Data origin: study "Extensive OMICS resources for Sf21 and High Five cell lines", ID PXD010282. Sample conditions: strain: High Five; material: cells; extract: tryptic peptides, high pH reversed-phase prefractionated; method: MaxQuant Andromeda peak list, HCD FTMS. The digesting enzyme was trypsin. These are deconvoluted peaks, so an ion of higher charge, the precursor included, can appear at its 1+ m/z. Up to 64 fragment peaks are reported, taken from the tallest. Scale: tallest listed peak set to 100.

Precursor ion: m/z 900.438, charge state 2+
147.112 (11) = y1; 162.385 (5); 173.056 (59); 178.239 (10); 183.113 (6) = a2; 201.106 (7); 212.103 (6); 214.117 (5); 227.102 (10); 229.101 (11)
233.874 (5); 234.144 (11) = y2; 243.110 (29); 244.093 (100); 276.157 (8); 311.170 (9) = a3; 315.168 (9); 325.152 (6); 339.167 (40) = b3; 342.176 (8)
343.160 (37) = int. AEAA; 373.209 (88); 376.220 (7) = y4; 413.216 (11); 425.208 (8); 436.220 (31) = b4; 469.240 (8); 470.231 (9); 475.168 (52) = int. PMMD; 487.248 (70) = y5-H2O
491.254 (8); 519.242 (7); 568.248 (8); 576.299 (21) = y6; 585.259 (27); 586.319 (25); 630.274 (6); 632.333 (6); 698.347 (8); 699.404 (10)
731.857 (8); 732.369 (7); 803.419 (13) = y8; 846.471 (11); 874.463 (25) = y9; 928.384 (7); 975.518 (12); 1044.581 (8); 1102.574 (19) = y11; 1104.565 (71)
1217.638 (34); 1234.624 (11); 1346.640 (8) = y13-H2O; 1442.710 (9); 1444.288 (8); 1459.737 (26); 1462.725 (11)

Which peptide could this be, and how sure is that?
(pyro)-QVQPMMDLAQVAEAASK
P(correct): 99%

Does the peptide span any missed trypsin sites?
No, none.